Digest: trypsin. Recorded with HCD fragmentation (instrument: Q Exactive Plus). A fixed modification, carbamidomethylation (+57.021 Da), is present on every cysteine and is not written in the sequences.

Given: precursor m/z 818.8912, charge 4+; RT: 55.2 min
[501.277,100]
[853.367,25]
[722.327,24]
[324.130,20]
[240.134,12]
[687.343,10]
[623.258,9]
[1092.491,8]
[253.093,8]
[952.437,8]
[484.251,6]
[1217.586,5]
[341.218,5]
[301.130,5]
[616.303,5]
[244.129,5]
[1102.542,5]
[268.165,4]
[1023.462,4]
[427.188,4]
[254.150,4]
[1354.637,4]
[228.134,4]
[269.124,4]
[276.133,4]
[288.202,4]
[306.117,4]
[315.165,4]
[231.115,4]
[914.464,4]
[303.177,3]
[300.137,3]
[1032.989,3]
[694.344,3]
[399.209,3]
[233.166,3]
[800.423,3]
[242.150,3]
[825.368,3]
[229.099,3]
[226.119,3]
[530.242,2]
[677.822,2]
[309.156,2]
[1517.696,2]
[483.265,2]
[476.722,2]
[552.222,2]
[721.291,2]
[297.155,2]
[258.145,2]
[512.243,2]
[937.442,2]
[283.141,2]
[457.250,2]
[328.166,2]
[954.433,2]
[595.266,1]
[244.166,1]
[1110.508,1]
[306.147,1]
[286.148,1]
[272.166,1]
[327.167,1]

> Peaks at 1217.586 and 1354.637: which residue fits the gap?
Between the peaks lies a gap of 137.051, matching histidine (H), for which the residue mass is 137.059.

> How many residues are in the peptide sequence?
Number of residues: 31.

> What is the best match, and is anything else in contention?
DAHPMAVMVASVGALSAFYHDSTNIADPTQR [0.99]

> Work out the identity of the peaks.
| m/z | ion |
|---|---|
| 303.177 | y2 +QR |
| 501.277 | y4 +PT |
| 616.303 | y5 +D |
| 687.343 | y6 +A |
| 800.423 | y7 +I |
| 914.464 | y8 +N |
| 1102.542 | y10 +ST |
| 1217.586 | y11 +D |
| 1354.637 | y12 +H |
| 677.822 | y12++ |
| 1517.696 | y13 +Y |
| 324.130 | b3 +DAH |
| 552.222 | b5 +PM |
| 623.258 | b6 +A |
| 722.327 | b7 +V |
| 853.367 | b8 +M |
| 427.188 | b8++ |
| 952.437 | b9 +V |
| 476.722 | b9++ |
| 1023.462 | b10 +A |
| 512.243 | b10++ |
| 1110.508 | b11 +S |
| 286.148 | y2-NH3 |
| 483.265 | y4-H2O |
| 484.251 | y4-NH3 |
| 306.117 | b3-H2O |
| 1092.491 | b11-H2O |
| 595.266 | a6 |
| 825.368 | a8 |
| 226.119 | SVG-H2O internal |
| 228.134 | NI internal |
| 229.099 | PM internal |
| 231.115 | VM internal |
| 240.134 | VAS-H2O internal |
| 242.150 | GAL internal |
| 244.129 | SVG internal |
| 253.093 | HD internal |
| 258.145 | VAS internal |
| 300.137 | PMA internal |
| 301.130 | YH internal |
| 306.147 | SAF internal |
| 309.156 | PTQ-H2O internal |
| 315.165 | ASVG internal |
| 327.167 | PTQ internal |
| 341.218 | VGAL internal |
| 399.209 | PMAV internal |
| 530.242 | PMAVM internal |